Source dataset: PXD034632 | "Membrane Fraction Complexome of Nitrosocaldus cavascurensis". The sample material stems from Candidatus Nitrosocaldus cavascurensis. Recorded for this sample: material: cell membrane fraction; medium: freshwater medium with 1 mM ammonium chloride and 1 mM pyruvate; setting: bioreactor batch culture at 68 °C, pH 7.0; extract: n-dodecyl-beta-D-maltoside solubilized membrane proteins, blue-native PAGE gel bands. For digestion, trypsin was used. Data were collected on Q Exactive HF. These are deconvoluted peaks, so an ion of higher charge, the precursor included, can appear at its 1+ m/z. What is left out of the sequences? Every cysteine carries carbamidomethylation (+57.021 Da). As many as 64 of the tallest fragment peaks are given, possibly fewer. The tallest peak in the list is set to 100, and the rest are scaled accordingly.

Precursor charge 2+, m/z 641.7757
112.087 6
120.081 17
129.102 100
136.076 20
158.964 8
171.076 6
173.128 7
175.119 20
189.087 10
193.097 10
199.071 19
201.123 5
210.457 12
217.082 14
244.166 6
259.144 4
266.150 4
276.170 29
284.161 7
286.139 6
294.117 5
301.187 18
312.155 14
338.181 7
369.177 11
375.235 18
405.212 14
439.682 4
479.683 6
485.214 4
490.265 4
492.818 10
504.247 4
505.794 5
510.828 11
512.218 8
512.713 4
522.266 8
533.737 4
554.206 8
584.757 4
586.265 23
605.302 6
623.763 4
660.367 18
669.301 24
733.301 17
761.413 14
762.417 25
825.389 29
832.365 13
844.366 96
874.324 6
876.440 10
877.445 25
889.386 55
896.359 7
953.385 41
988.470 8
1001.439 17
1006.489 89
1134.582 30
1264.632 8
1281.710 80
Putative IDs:
1. ESIGYM(ox)TM(ox)YR	99%
Mods: oxidation on M6 and oxidation on M8
Elemental formula: C54H83N13O19S2
Error: -0.1 ppm
Peak identities:
  112.087 R-17 immonium
  136.076 Y immonium
  175.119 y1
  189.087 a2
  199.071 b2-18
  217.082 b2
  312.155 b3-18
  338.181 y2
  369.177 b4-18
  439.682 y6-18(2+)
  485.214 y3
  522.266 y4-64
  533.737 y8(2+)
  586.265 y4
  669.301 y5-64
  733.301 y5
  832.365 y6-64
  889.386 y7-64
  896.359 y6
  953.385 y7